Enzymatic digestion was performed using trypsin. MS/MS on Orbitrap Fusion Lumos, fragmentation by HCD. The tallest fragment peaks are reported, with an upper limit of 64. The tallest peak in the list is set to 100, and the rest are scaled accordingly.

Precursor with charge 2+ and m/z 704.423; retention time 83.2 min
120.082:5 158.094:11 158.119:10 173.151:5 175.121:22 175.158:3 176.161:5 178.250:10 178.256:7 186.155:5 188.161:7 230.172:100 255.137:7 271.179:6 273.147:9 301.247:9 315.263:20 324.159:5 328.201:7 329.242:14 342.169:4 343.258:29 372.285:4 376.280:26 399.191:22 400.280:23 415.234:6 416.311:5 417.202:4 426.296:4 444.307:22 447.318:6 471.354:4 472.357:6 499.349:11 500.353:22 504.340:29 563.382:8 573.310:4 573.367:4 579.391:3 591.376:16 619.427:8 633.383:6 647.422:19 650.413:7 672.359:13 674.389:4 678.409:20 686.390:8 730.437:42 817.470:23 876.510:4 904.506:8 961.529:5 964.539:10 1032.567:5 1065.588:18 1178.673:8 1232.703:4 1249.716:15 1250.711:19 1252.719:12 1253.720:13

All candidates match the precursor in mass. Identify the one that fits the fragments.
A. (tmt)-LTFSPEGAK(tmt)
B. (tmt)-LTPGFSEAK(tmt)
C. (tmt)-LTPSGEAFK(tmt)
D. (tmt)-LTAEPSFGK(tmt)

A, (tmt)-LTFSPEGAK(tmt).

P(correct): 99%
Matched peaks: 120.082 is Imm-F | 230.172 is intact tag | 315.263 is a1 | 343.258 is b1 | 376.280 is y1 | 416.311 is a2 | 426.296 is b2-H2O | 444.307 is b2 | 447.318 is y2 | 504.340 is y3 | 563.382 is a3 | 573.367 is b3-H2O | 591.376 is b3 | 633.383 is y4 | 650.413 is a4 | 678.409 is b4 | 730.437 is y5 | 817.470 is y6 | 876.510 is a6 | 904.506 is b6 | 961.529 is b7 | 964.539 is y7 | 1032.567 is b8 | 1065.588 is y8